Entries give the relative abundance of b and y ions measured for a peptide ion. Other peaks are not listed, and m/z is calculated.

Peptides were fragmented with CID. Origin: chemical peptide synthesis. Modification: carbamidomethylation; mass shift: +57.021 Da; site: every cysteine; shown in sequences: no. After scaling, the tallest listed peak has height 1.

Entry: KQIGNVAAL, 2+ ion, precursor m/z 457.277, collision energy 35
[132.102, 0.09] y(1)
[203.139, 0.40] y(2)
[257.161, 0.04] b(2)
[274.176, 0.13] y(3)
[320.692, 0.02] b(6)^2
[356.211, 0.19] b(7)^2
[370.245, 0.26] b(3)
[373.245, 0.10] y(4)
[391.730, 1.00] b(8)^2
[427.266, 0.02] b(4)
[541.309, 0.09] b(5)
[544.309, 0.19] y(6)
[640.378, 0.28] b(6)
[657.393, 0.12] y(7)
[711.415, 0.76] b(7)
[782.452, 0.95] b(8)
[785.452, 0.02] y(8)

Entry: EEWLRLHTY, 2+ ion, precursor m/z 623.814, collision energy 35
[283.129, 0.23] y(2)
[401.732, 0.10] y(6)^2
[420.188, 0.07] y(3)
[445.172, 0.03] b(3)
[482.754, 0.30] b(7)^2
[494.772, 0.27] y(7)^2
[533.272, 1.00] y(4)
[559.293, 0.10] y(8)^2
[689.373, 0.17] y(5)
[714.357, 0.10] b(5)
[802.457, 0.13] y(6)
[827.441, 0.20] b(6)
[964.500, 0.40] b(7)
[988.536, 0.13] y(7)

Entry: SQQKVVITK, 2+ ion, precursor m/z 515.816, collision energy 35
[147.113, 0.04] y(1)
[216.098, 0.36] b(2)
[230.660, 0.14] y(4)^2
[248.160, 0.44] y(2)
[280.194, 0.01] y(5)^2
[335.698, 0.01] b(6)^2
[344.156, 0.13] b(3)
[361.245, 0.39] y(3)
[392.240, 0.02] b(7)^2
[408.271, 0.11] y(7)^2
[442.764, 0.10] b(8)^2
[460.313, 0.41] y(4)
[472.251, 0.14] b(4)
[559.381, 0.53] y(5)
[571.320, 0.28] b(5)
[670.388, 0.43] b(6)
[687.476, 0.71] y(6)
[783.472, 0.62] b(7)
[815.535, 1.00] y(7)
[884.520, 0.35] b(8)

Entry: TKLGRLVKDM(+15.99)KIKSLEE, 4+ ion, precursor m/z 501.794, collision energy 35
[148.060, 0.02] y(1)
[230.150, 0.03] b(2)
[343.234, 0.02] b(3)
[384.758, 0.02] b(7)^2
[423.750, 0.04] y(7)^2
[429.592, 0.03] b(11)^3
[445.911, 0.01] y(11)^3
[467.287, 0.02] b(12)^3
[477.219, 0.04] y(4)
[506.319, 0.04] b(9)^2
[538.996, 0.01] b(14)^3
[554.781, 0.08] y(9)^2
[556.357, 0.01] b(5)
[576.690, 0.05] b(15)^3
[592.341, 1.00] y(15)^3
[605.314, 0.06] y(5)
[619.705, 0.62] b(16)^3
[635.040, 0.09] y(16)^3
[643.884, 0.02] b(11)^2
[668.363, 0.02] y(11)^2
[669.441, 0.02] b(6)
[700.426, 0.02] b(12)^2
[718.398, 0.08] y(6)
[724.905, 0.01] y(12)^2
[764.474, 0.02] b(13)^2
[768.509, 0.02] b(7)
[846.493, 0.03] y(7)

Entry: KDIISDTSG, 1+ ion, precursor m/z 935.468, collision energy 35
[357.213, 0.10] b(3)
[466.178, 0.02] y(5)
[470.297, 0.36] b(4)
[557.329, 0.19] b(5)
[579.262, 0.10] y(6)
[672.356, 1.00] b(6)
[692.346, 0.12] y(7)
[773.404, 0.67] b(7)
[807.373, 0.04] y(8)
[860.436, 0.84] b(8)

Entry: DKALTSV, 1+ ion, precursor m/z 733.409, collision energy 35
[244.129, 0.08] b(2)
[306.166, 0.07] y(3)
[315.166, 0.15] b(3)
[419.250, 0.05] y(4)
[428.250, 0.91] b(4)
[490.287, 0.12] y(5)
[529.298, 1.00] b(5)
[616.330, 0.89] b(6)
[618.382, 0.28] y(6)

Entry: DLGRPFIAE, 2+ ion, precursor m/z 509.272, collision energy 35
[148.060, 0.10] y(1)
[219.098, 0.48] y(2)
[229.118, 0.12] b(2)
[286.140, 0.01] b(3)
[332.182, 0.04] y(3)
[343.685, 0.03] b(6)^2
[395.216, 0.05] y(7)^2
[400.227, 0.05] b(7)^2
[435.745, 0.92] b(8)^2
[442.241, 0.38] b(4)
[451.758, 0.06] y(8)^2
[479.250, 0.04] y(4)
[576.303, 0.34] y(5)
[686.362, 0.12] b(6)
[732.404, 0.02] y(6)
[789.425, 0.56] y(7)
[799.446, 1.00] b(7)
[870.483, 0.77] b(8)

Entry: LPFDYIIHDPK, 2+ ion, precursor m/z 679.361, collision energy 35
[211.144, 0.01] b(2)
[244.166, 0.41] y(2)
[358.213, 0.02] b(3)
[359.193, 0.03] y(3)
[473.239, 0.06] b(4)
[496.251, 0.06] y(4)
[557.782, 0.05] b(9)^2
[574.293, 0.06] y(9)^2
[609.336, 0.06] y(5)
[622.819, 0.30] y(10)^2
[636.303, 0.04] b(5)
[722.420, 0.06] y(6)
[749.387, 0.06] b(6)
[862.471, 0.04] b(7)
[885.483, 0.09] y(7)
[999.530, 0.08] b(8)
[1000.510, 0.10] y(8)
[1114.557, 1.00] b(9)
[1147.578, 0.09] y(9)

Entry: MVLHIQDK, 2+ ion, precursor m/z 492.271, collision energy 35
[147.113, 0.02] y(1)
[231.116, 0.29] b(2)
[262.140, 0.07] y(2)
[320.674, 0.12] y(5)^2
[344.200, 0.07] b(3)
[377.216, 0.78] y(6)^2
[390.198, 0.08] y(3)
[426.751, 0.16] y(7)^2
[481.259, 0.12] b(4)
[503.282, 0.29] y(4)
[594.343, 0.11] b(5)
[640.341, 0.61] y(5)
[722.402, 0.08] b(6)
[753.425, 1.00] y(6)
[837.429, 0.15] b(7)
[852.494, 0.11] y(7)

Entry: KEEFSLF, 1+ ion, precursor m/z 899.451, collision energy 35
[258.145, 0.03] b(2)
[387.187, 0.06] b(3)
[513.271, 0.02] y(4)
[534.256, 0.13] b(4)
[621.288, 0.18] b(5)
[642.313, 0.04] y(5)
[734.372, 1.00] b(6)
[771.356, 0.04] y(6)

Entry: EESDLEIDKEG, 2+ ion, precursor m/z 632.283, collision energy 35
[205.082, 0.04] y(2)
[259.092, 0.07] b(2)
[333.177, 0.18] y(3)
[346.124, 0.02] b(3)
[402.211, 0.01] y(7)^2
[448.204, 0.89] y(4)
[459.724, 0.03] y(8)^2
[461.151, 0.03] b(4)
[503.240, 0.09] y(9)^2
[530.246, 0.03] b(9)^2
[561.288, 1.00] y(5)
[567.762, 0.22] y(10)^2
[574.235, 0.11] b(5)
[594.767, 0.63] b(10)^2
[690.330, 0.69] y(6)
[703.278, 0.16] b(6)
[803.415, 0.19] y(7)
[816.362, 0.19] b(7)
[918.441, 0.10] y(8)
[931.389, 0.13] b(8)
[1005.474, 0.31] y(9)
[1059.484, 0.18] b(9)

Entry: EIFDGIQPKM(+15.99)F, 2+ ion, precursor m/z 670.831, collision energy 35
[243.134, 0.03] b(2)
[313.122, 0.06] y(2)
[441.217, 0.06] y(3)
[505.229, 0.03] b(4)
[538.269, 1.00] y(4)
[549.768, 0.15] y(9)^2
[562.251, 0.03] b(5)
[588.292, 0.10] b(10)^2
[606.310, 0.01] y(10)^2
[675.335, 0.04] b(6)
[779.412, 0.02] y(6)
[803.393, 0.33] b(7)
[836.433, 0.08] y(7)
[951.460, 0.07] y(8)
[1028.541, 0.08] b(9)
[1098.529, 0.08] y(9)

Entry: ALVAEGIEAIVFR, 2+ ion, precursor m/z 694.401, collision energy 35
[284.197, 0.15] b(3)
[322.187, 0.40] y(2)
[355.234, 0.12] b(4)
[421.256, 0.94] y(3)
[452.766, 0.02] y(8)^2
[484.277, 0.27] b(5)
[517.287, 0.02] y(9)^2
[534.340, 0.48] y(4)
[541.298, 0.23] b(6)
[552.806, 0.19] y(10)^2
[602.340, 0.46] y(11)^2
[605.377, 0.42] y(5)
[654.382, 0.50] b(7)
[658.882, 0.06] y(12)^2
[734.420, 0.81] y(6)
[783.425, 0.29] b(8)
[847.504, 0.23] y(7)
[854.462, 0.38] b(9)
[904.525, 1.00] y(8)
[967.546, 0.65] b(10)
[1033.568, 0.38] y(9)
[1066.614, 0.46] b(11)
[1104.605, 0.42] y(10)
[1203.673, 0.08] y(11)
[1213.683, 0.10] b(12)

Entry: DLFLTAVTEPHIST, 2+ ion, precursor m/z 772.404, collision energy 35
[229.118, 0.01] b(2)
[376.187, 0.12] b(3)
[457.241, 0.07] y(4)
[477.748, 0.02] y(9)^2
[489.271, 0.09] b(4)
[528.272, 0.01] y(10)^2
[554.293, 1.00] y(5)
[590.318, 0.13] b(5)
[658.348, 0.06] y(12)^2
[661.356, 0.29] b(6)
[669.359, 0.02] b(12)^2
[683.336, 0.71] y(6)
[712.875, 0.08] b(13)^2
[760.424, 0.26] b(7)
[784.384, 0.71] y(7)
[861.472, 0.62] b(8)
[883.452, 0.53] y(8)
[954.489, 0.36] y(9)
[990.514, 0.31] b(9)
[1055.537, 0.31] y(10)
[1168.621, 0.09] y(11)
[1315.689, 0.01] y(12)
[1337.710, 0.03] b(12)